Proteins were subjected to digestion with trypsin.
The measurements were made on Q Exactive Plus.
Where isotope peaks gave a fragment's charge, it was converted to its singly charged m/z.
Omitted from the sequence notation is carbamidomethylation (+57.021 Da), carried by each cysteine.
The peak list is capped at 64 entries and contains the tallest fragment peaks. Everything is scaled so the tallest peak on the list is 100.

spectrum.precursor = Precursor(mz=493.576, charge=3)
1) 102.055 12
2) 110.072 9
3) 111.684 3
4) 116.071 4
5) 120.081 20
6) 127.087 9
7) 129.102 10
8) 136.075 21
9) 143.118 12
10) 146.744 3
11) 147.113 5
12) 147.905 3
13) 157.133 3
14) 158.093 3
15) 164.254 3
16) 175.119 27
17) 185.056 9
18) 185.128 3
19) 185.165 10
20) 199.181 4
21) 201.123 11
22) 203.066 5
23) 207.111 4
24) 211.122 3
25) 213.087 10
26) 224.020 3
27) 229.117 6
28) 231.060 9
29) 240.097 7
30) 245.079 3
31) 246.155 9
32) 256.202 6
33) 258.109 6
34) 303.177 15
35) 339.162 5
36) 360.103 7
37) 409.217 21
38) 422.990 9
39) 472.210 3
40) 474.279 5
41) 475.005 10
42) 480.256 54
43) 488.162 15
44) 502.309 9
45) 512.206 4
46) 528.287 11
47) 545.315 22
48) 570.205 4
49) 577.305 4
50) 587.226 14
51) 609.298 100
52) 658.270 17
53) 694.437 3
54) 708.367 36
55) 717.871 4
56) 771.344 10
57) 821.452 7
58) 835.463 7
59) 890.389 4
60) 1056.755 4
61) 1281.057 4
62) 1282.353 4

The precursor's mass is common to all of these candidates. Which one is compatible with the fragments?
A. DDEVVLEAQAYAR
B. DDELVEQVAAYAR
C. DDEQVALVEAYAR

Option C. b and y ions that find a matching peak: 6 for A, 6 for B and 13 for C.

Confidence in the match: 99%
Fragment ions: y1+ 175.119; y2+ 246.155; y3+ 409.217; y4+ 480.256; y5+ 609.298; y6+ 708.367; y7+ 821.452; b2+ 231.060; b3+ 360.103; b4+ 488.162; b5+ 587.226; b6+ 658.270; b7+ 771.344; y1-NH3+ 158.093; b5-NH3+ 570.205; a2+ 203.066; int. AL-CO 157.133; int. AL 185.128; int. VE-CO 201.123; int. VE 229.117; int. EQ-H2O 240.097; int. DE 245.079; int. EQ 258.109; immonium E 102.055; immonium Y 136.075